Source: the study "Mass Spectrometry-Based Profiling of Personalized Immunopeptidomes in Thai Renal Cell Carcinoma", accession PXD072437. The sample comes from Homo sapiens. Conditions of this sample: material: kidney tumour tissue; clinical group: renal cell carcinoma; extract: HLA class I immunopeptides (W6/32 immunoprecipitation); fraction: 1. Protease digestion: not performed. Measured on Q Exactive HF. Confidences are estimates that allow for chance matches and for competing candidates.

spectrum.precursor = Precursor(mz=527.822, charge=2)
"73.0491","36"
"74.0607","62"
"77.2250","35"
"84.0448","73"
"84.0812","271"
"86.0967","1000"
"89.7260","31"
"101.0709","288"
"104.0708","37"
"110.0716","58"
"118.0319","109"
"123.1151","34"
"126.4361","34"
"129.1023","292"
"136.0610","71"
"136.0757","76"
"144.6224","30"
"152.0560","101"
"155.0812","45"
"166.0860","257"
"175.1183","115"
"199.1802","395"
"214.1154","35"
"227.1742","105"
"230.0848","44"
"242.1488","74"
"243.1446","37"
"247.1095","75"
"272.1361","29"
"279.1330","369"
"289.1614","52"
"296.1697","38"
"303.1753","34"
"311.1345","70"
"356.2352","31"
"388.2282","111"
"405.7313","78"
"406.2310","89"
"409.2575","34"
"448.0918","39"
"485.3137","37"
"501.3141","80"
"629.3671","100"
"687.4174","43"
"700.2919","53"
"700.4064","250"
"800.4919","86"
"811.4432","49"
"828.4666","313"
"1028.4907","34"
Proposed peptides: {"IIQAQLVNR": 0.99}
Modified residues: none
Elemental formula: C46H83N15O13
Bonds covered: 7 of 8
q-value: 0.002
Peak annotations:
- 84.0448: Q-NH3 immonium
- 86.0967: L/I immonium
- 101.0709: Q immonium
- 175.1183: y1
- 199.1802: a2
- 214.1154: int(VN)
- 227.1742: b2
- 242.1488: int(IQ)
- 272.1361: y2-NH3
- 289.1614: y2
- 388.2282: y3
- 501.3141: y4
- 629.3671: y5
- 700.4064: y6
- 811.4432: y7-NH3
- 828.4666: y7